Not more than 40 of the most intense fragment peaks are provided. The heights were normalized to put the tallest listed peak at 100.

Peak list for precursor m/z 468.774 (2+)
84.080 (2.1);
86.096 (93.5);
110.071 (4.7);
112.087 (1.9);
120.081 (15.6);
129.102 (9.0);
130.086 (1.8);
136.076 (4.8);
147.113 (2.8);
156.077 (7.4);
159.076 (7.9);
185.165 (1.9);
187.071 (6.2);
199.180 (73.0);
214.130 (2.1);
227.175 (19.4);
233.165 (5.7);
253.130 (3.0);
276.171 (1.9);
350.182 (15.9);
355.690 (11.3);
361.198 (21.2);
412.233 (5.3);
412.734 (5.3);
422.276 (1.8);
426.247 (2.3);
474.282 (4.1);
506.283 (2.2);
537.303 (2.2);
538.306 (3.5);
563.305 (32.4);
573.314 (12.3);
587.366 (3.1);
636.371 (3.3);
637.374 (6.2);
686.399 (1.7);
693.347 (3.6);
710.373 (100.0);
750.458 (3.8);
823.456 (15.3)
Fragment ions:
* 156.077 = y1 +H
* 253.130 = y2 +P
* 350.182 = y3 +P
* 506.283 = y4 +R
* 563.305 = y5 +G
* 710.373 = y6 +F
* 355.690 = y6(2+)
* 823.456 = y7 +L
* 412.233 = y7(2+)
* 227.175 = b2 +LL
* 587.366 = b5 +FGR
* 693.347 = y6-17
* 199.180 = a2
* 214.130 = GR internal
* 361.198 = FGR internal
* 474.282 = LFGR internal
* 86.096 = L/I immonium
* 110.071 = H immonium
* 112.087 = R-17 immonium
* 120.081 = F immonium
* 412.734 = y7(2+)+i
Sequence: LLFGRPPH (0.99)
Modified residues: none; Molecular formula: C45H69N13O9; Calculated mass: 935.5341 Da; Backbone bonds with an ion: 7 of 7; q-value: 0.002; Species: Prevotella intermedia; Cleavage: one end was not made by the enzyme

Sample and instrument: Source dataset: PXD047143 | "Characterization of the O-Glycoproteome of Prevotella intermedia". Sample source (organism): Prevotella intermedia ATCC 25611 = DSM 20706. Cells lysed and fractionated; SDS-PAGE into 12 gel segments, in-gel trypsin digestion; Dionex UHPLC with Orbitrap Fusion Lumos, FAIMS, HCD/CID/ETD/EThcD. Sample conditions: strain: ATCC 25611. Digested with trypsin. Note that the instrument was Orbitrap Fusion Lumos.